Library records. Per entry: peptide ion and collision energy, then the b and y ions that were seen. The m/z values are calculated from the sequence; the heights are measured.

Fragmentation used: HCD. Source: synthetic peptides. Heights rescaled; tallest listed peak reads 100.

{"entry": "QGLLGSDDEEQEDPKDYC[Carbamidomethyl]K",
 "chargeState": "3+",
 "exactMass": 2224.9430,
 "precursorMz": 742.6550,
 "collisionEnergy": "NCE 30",
 "masses": [810.381,907.855,299.171,405.694,470.207,879.344,585.234,925.408,307.143,835.828,778.315,964.397,1054.451,1311.552,1182.510,720.801,147.113,1049.449,412.255,186.087,713.329,1440.595],
 "heights": [100,72,50,27,19,18,17,16,15,13,11,11,11,10,8,7,7,5,4,4,3,3],
 "ion": ["y6","y15²⁺","b3","y6²⁺","y3","y14²⁺","y4","y7","y2","y13²⁺","y12²⁺","y16²⁺","y8","y10","y9","y11²⁺","y1","y18²⁺","b4","b2","y5","y11"]}

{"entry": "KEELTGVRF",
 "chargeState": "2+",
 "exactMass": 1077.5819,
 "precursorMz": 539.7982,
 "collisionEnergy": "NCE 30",
 "masses": [950.494,821.452,579.325,692.409,478.277,457.259,258.145,387.187,500.271,322.187,601.319,166.086,757.409,421.256,658.341],
 "heights": [100,97,48,40,24,12,11,8,7,5,3,3,2,2,2],
 "ion": ["y8","y7","y5","y6","y4","b8²⁺","b2","b3","b4","y2","b5","y1","b7","y3","b6"]}

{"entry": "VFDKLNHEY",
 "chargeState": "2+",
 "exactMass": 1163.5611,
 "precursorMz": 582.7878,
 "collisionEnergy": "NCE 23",
 "masses": [492.251,918.432,533.254,247.144,854.452,459.719,675.310,182.081,427.730,803.405,562.226,1065.500,362.171,717.393,603.350,448.183,311.124,402.206,983.495,490.266],
 "heights": [100,41,26,18,16,14,11,10,10,9,8,8,5,5,5,4,4,3,3,2],
 "ion": ["b8²⁺","y7","y8²⁺","b2","b7","y7²⁺","y5","y1","b7²⁺","y6","y4","y8","b3","b6","b5","y3","y2","y6²⁺","b8","b4"]}